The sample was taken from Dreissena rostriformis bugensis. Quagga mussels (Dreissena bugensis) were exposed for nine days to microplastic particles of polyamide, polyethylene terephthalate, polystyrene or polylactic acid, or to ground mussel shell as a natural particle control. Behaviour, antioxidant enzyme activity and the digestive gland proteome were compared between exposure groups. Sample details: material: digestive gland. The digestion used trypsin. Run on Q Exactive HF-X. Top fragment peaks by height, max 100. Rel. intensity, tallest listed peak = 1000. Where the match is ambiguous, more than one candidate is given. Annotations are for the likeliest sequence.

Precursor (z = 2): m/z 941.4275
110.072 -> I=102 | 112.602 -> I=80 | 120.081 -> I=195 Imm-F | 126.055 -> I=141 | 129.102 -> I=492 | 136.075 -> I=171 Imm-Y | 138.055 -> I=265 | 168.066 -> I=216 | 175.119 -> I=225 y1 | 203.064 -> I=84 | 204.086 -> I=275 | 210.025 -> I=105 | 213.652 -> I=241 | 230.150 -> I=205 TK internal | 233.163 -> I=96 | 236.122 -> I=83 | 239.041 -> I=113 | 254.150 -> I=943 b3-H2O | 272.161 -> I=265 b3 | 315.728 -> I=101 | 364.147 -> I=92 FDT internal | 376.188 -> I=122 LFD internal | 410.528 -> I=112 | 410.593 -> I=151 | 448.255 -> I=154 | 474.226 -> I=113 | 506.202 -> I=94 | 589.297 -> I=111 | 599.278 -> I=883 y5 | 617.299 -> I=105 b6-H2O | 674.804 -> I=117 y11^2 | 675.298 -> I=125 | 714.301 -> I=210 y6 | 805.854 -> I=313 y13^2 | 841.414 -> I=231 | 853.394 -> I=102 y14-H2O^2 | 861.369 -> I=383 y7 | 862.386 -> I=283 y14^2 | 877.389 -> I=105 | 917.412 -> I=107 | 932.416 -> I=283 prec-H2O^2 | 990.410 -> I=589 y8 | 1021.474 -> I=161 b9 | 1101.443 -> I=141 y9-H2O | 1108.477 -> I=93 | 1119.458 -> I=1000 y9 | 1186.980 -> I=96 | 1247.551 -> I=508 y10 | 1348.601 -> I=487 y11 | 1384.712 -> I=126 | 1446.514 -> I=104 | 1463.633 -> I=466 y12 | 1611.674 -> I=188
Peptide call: GTLFDTKEEFDSSYSR, firm
Mods: none; Elemental formula: C82H120N20O31; Theoretical neutral mass: 1880.8428 Da; Mass error: -1.3 ppm; Bonds covered: 11 of 15; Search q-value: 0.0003; From protein: peptidylprolyl isomerase (DPMN_095461, A0A9D4L7M0); Residues whose order the peaks leave open: G1-T2, S12-S15